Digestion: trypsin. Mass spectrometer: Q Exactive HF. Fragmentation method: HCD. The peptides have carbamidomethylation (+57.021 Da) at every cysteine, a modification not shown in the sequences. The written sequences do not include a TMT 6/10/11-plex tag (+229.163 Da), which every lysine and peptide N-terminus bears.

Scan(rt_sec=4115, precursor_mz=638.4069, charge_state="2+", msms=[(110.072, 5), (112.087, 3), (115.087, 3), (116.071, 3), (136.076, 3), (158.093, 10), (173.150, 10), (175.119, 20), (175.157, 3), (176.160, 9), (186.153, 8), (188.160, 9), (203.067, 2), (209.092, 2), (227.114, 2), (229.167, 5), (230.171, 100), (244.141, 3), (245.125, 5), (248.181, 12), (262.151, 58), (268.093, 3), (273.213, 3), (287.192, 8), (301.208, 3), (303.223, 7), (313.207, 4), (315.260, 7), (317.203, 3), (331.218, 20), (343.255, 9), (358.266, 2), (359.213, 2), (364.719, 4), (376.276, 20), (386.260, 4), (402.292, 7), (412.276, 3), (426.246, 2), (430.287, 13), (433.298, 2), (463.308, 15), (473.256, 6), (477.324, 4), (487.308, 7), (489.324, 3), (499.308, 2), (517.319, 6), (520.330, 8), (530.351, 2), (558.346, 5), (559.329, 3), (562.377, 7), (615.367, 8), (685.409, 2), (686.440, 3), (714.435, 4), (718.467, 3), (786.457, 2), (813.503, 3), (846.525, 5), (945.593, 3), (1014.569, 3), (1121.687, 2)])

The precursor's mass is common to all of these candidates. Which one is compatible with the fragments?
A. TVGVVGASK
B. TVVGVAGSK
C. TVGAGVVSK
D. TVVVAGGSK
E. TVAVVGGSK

Option C.

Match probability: 0.99
Fragment ions:
cleaved tag 230.171
a(1) 303.223
b(1) 331.218
y(1)-H2O 358.266
y(1) 376.276
a(2) 402.292
b(2)-H2O 412.276
b(2) 430.287
y(2) 463.308
b(3) 487.308
a(4) 530.351
b(4) 558.346
y(3) 562.377
b(5) 615.367
a(6) 686.440
b(6) 714.435
y(5) 718.467
b(7) 813.503
y(7) 846.525
y(8) 945.593